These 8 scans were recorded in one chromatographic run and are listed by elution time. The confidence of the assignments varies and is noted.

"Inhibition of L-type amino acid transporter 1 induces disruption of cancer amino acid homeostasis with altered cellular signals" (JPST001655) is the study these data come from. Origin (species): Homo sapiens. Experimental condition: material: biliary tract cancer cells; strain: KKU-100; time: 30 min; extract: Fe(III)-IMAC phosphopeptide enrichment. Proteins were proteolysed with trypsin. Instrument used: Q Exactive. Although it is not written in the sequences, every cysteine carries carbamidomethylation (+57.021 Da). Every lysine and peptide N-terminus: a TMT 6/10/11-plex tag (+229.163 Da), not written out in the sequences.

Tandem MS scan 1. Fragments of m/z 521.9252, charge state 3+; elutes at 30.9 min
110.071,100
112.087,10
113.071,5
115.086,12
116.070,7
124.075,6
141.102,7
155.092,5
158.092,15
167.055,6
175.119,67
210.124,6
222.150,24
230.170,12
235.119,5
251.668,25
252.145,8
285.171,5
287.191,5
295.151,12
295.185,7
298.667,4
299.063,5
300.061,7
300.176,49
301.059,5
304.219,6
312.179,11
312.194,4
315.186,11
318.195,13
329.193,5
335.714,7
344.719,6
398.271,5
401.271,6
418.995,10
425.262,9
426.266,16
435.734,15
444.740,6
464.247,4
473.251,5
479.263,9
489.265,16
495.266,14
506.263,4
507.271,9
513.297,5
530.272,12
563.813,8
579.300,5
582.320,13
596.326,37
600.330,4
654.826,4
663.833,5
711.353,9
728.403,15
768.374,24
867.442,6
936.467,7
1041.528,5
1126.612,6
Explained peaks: y1 +R = 175.119, y2 +H = 312.179, y3 +L = 425.262, y5 +GN = 596.326, y5++ = 298.667, y6 +N(+0.98) = 711.353, y7 +G = 768.374, y8 +V = 867.442, b1 +G = 287.191, b2++ +R = 222.150, y1-NH3 = 158.092, y2-NH3 = 295.151, y5-NH3 = 579.300, y9-H3PO4 = 936.467, b2-NH3 = 426.266, b3-NH3 = 513.297, b4-H3PO4++ = 300.176, b7-H3PO4++ = 435.734, b8-H3PO4++ = 464.247, b9-H3PO4 = 1041.528, parent-H3PO4+++ = 489.265, imm H = 110.071, imm R-NH3 = 112.087, whole tag = 230.170
Leading candidate: GRSS(+79.97)VGN(+0.98)GNLHR [likely]

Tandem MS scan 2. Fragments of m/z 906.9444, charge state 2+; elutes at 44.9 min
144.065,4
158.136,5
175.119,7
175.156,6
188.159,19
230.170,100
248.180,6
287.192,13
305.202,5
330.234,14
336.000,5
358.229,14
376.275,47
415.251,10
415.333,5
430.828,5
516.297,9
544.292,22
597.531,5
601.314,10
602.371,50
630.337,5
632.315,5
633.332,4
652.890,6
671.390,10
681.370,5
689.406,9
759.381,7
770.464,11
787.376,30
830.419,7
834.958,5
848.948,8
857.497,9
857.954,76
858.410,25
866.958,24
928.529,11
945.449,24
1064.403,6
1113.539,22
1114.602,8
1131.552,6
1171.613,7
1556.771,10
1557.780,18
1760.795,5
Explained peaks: y1 +K = 376.275, y3 +PE = 602.371, b1 +G = 287.192, b2 +A = 358.229, b3 +G = 415.251, b4 +E = 544.292, b5 +G = 601.314, b7 +GE = 787.376, b8 +A = 858.410, b9 +S = 945.449, y4-H3PO4 = 671.390, y5-H3PO4 = 770.464, y6-H3PO4 = 857.497, y7-H3PO4 = 928.529, y9-H3PO4 = 1114.602, y10-H3PO4 = 1171.613, b11-H3PO4 = 1113.539, a2 = 330.234, a4 = 516.297, a7 = 759.381, a8 = 830.419, parent-H3PO4++ = 857.954, whole tag = 230.170
Leading candidate: GAGEGGEASVS(+79.97)PEK [near certain]

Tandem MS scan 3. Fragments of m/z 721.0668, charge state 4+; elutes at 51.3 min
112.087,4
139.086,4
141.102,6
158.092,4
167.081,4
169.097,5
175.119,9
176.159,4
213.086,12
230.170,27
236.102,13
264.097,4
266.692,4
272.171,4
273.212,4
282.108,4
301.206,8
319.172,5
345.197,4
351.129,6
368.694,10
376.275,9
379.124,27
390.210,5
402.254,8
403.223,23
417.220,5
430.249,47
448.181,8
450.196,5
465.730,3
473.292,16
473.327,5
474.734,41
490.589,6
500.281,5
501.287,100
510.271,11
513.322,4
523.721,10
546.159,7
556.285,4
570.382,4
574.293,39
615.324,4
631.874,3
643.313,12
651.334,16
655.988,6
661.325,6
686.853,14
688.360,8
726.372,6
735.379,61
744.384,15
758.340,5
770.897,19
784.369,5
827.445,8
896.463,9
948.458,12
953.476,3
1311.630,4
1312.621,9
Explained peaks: y1 +R = 175.119, y3 +SG = 319.172, y4 +A = 390.210, y6 +PS = 574.293, y13++ = 784.369, b1 +A = 301.206, b2 +E = 430.249, b3 +A = 501.287, y1-NH3 = 158.092, y6-H2O = 556.285, y7-H3PO4 = 643.313, y8-H3PO4 = 758.340, y11-H3PO4++ = 651.334, y12-H3PO4++ = 686.853, y13-H3PO4++ = 735.379, y14-H3PO4++ = 770.897, a1 = 273.212, a2 = 402.254, a3 = 473.292, int AP-CO = 141.102, int AP = 169.097, int PD = 213.086, int PAGKED = 827.445, imm R-NH3 = 112.087, whole tag = 230.170
Leading candidate: AEAPS(+79.97)S(+79.97)PDVAPAGKEDS(+79.97)PSASGR [very likely]

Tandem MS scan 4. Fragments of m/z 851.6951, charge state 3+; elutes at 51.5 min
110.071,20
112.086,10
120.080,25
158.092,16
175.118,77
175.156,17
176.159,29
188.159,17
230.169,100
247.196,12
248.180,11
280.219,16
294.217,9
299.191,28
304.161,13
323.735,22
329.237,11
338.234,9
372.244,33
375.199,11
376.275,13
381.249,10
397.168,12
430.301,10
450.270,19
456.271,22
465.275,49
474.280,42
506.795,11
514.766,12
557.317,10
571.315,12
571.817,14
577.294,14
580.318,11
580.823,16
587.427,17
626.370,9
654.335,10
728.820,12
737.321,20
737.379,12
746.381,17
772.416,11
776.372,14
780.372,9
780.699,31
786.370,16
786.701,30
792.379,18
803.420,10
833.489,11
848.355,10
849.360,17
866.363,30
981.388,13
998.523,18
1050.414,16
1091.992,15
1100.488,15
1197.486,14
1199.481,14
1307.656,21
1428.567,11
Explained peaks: y1 +R = 175.118, y2 +E = 304.161, y3 +A = 375.199, y5 +TT = 577.294, y6 +C = 737.321, y7 +E = 866.363, y8 +D = 981.388, b1 +K = 587.427, b1++ = 294.217, b3++ +SS = 381.249, b5++ +AD = 474.280, y1-NH3 = 158.092, y7-H2O = 848.355, y9-H3PO4 = 1050.414, y10-H3PO4 = 1197.486, b3-H2O++ = 372.244, b5-H2O++ = 465.275, b7-H3PO4++ = 580.318, imm R-NH3 = 112.086, imm F = 120.080, whole tag = 230.169, b7-H3PO4++ M+1 = 580.823, y7-H2O M+1 = 849.360
Leading candidate: KSSADT(+79.97)EFS(+79.97)DECTTAER isolated at M+1 [likely] or KSS(+79.97)ADTEFS(+79.97)DECTTAER isolated at M+1 [long shot] or KS(+79.97)SADTEFS(+79.97)DECTTAER isolated at M+1 [long shot]
Localization is not certain.

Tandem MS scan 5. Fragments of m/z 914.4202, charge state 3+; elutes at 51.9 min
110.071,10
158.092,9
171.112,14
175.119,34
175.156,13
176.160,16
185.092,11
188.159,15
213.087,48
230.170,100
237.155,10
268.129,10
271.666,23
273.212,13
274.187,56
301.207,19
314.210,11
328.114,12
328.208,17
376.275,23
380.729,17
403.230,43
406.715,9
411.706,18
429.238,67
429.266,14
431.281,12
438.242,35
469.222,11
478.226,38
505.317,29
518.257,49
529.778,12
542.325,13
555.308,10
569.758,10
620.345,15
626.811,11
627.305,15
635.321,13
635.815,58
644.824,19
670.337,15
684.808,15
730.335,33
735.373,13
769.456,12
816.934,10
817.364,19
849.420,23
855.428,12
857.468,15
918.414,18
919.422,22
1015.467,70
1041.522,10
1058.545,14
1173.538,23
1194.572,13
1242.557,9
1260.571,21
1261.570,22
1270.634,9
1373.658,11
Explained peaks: y1 +R = 175.119, y2 +V = 274.187, y3 +E = 403.230, y4 +D = 518.257, y6 +PD = 730.335, y7 +S = 817.364, y8 +T = 918.414, y9 +P = 1015.467, y11 +GT = 1173.538, y12 +S = 1260.571, y13 +I = 1373.658, b2++ +SR = 237.155, b5++ +SLS = 380.729, b6++ +N(+0.98) = 438.242, b10++ = 684.808, y1-NH3 = 158.092, y12-H2O = 1242.557, b3-H2O = 542.325, b3-H2O++ = 271.666, b4-H2O++ = 328.208, b6-H2O = 857.468, b6-H2O++ = 429.238, b8-H3PO4 = 1058.545, b8-H3PO4++ = 529.778, b8-H2O++ = 569.758, b10-H3PO4++ = 635.815, int SP = 185.092, int PD = 213.087, int PDD = 328.114, whole tag = 230.170, y12 M+1 = 1261.570
Leading candidate: SRSLSN(+0.98)S(+79.97)NPDISGTPTSPDDEVR [very likely]

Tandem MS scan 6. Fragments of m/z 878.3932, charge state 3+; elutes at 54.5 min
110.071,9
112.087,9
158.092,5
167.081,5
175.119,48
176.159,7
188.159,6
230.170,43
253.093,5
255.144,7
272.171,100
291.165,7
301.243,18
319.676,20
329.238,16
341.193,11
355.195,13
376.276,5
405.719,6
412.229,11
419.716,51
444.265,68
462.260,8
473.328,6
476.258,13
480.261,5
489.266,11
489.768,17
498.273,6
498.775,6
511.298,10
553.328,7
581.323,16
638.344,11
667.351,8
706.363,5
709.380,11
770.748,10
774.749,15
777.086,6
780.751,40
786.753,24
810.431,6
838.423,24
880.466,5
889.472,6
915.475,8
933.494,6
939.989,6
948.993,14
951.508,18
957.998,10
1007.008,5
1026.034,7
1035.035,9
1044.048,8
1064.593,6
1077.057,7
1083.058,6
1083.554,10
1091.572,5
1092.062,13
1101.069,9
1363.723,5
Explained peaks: y1 +R = 175.119, y2 +P = 272.171, b1 +V = 329.238, b2 +D = 444.265, b3 +H = 581.323, b3++ = 291.165, b4 +G = 638.344, b4++ = 319.676, b5 +A = 709.380, b5++ = 355.195, b6 +E = 838.423, b6++ = 419.716, b7 +I = 951.508, b7++ = 476.258, b8 +I = 1064.593, y1-NH3 = 158.092, y2-NH3 = 255.144, y3-H3PO4 = 341.193, y4-H3PO4 = 412.229, y5-H3PO4 = 511.298, y10-H3PO4++ = 498.273, b7-H2O = 933.494, a1 = 301.243, a3 = 553.328, a6 = 810.431, int DH = 253.093, imm H = 110.071, imm R-NH3 = 112.087, whole tag = 230.170, y10-H3PO4++ M+1 = 498.775
Leading candidate: VDHGAEIIT(+79.97)QS(+79.97)PGRSSVAS(+79.97)PR [long shot] or VDHGAEIITQSPGRS(+79.97)S(+79.97)VAS(+79.97)PR [long shot] or VDHGAEIITQS(+79.97)PGRSS(+79.97)VAS(+79.97)PR [long shot] or VDHGAEIITQS(+79.97)PGRS(+79.97)SVAS(+79.97)PR [long shot]
Localization is not certain.

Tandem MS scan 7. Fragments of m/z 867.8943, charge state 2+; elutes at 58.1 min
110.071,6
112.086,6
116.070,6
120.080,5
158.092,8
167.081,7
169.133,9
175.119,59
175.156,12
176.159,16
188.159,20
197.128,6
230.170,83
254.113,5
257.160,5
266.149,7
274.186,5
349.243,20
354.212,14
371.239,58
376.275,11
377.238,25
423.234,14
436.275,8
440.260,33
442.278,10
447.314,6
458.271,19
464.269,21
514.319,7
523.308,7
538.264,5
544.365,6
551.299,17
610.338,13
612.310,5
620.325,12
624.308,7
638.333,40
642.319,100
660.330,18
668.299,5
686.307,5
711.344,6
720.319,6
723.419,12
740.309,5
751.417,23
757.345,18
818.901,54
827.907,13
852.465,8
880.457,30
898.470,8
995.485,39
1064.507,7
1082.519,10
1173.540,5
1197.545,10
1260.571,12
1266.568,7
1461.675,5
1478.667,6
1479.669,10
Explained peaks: y1 +R = 175.119, y2 +V = 274.186, y3 +P = 371.239, y4 +S = 458.271, b1 +F = 377.238, b2 +S = 464.269, b3 +S = 551.299, b4 +S = 638.333, b5 +I = 751.417, b6 +E = 880.457, b7 +N(+0.98) = 995.485, y1-NH3 = 158.092, y2-NH3 = 257.160, y3-NH3 = 354.212, y4-H2O = 440.260, y6-H3PO4 = 642.319, y7-H3PO4 = 757.345, y11-H3PO4 = 1173.540, y12-H3PO4 = 1260.571, b4-H2O = 620.325, b8-H3PO4 = 1064.507, b10-H3PO4 = 1266.568, a1 = 349.243, a2 = 436.275, a3 = 523.308, a4 = 610.338, a5 = 723.419, a6 = 852.465, parent-H3PO4++ = 818.901, int PV-CO = 169.133, int PV = 197.128, imm R-NH3 = 112.086, imm F = 120.080, whole tag = 230.170
Leading candidate: FSSSIEN(+0.98)S(+79.97)DSPVR [very likely]

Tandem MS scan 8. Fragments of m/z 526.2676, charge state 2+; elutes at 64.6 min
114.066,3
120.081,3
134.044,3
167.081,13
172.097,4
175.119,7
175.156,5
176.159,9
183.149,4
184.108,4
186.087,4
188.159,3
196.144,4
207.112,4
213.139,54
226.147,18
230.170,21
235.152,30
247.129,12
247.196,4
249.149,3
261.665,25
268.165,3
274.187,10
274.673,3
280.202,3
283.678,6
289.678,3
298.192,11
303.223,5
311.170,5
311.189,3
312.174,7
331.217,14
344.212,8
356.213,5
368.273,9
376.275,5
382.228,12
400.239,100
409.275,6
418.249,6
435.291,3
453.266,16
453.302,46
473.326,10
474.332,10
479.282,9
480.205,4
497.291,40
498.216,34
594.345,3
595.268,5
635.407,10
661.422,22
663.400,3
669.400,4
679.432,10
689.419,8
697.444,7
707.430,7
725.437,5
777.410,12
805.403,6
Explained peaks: y1 +D = 134.044, y2 +L = 247.129, b1 +T = 331.217, b2 +S(+79.97) = 498.216, b3 +P = 595.268, b5 +PL = 805.403, b2-H3PO4 = 400.239, b2-H2O = 480.205, b3-H3PO4 = 497.291, b4-H3PO4 = 594.345, b5-H3PO4 = 707.430, a1 = 303.223, a5 = 777.410, whole tag = 230.170
Leading candidate: TS(+79.97)PPLLD [near certain]